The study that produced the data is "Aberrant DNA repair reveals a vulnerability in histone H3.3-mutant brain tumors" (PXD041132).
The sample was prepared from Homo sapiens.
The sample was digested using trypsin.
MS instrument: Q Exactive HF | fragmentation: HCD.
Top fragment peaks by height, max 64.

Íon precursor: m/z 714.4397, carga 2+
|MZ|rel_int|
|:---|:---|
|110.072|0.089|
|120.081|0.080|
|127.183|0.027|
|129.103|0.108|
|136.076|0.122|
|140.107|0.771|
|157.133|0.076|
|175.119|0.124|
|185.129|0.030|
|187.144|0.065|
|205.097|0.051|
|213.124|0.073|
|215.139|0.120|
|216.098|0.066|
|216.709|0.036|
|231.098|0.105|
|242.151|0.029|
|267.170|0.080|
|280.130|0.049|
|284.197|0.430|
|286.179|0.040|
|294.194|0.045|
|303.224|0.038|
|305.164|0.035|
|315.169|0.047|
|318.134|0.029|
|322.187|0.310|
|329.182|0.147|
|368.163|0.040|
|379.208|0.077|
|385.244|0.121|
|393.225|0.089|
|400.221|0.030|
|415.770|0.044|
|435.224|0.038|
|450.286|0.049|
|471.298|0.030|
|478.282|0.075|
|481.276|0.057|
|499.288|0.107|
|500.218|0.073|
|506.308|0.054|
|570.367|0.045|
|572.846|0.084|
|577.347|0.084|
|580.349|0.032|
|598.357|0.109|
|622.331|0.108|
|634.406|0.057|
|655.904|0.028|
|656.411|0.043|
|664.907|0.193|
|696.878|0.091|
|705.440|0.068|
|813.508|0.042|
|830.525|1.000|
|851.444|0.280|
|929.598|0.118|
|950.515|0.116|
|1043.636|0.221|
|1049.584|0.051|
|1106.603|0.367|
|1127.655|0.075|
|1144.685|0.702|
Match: VK(prop)TNVPVKLFAR, 0.90
Modified residues: propionylation on K2; Monoisotopic mass: 1426.8660 Da; Error: -0.8 ppm; Intensity explained: 51%; Bond coverage: 9 of 11; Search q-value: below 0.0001; Species: Homo sapiens; Observed mass: 1426.865 Da; Residues whose order the peaks leave open: P6-V7, F10-A11
Interpreted peaks:
y1	175.119
y3	393.225
y4	506.308
y5	634.406
y7	830.525
y7²⁺	415.770
y8	929.598
y9	1043.636
y10	1144.685
y10²⁺	572.846
y11²⁺	664.907
b2	284.197
b3	385.244
b4	499.288
b5	598.357
y10-NH3	1127.655
y11-H2O²⁺	655.904
b2-NH3	267.170
b4-H2O	481.276
b5-H2O	580.349
precursor-H2O²⁺	705.440
int(TN)	216.098
int(K(prop)T)	286.179
int(TNV)	315.169
int(K(prop)TN)	400.221
int(PVKLFA)	656.411
immonium F	120.081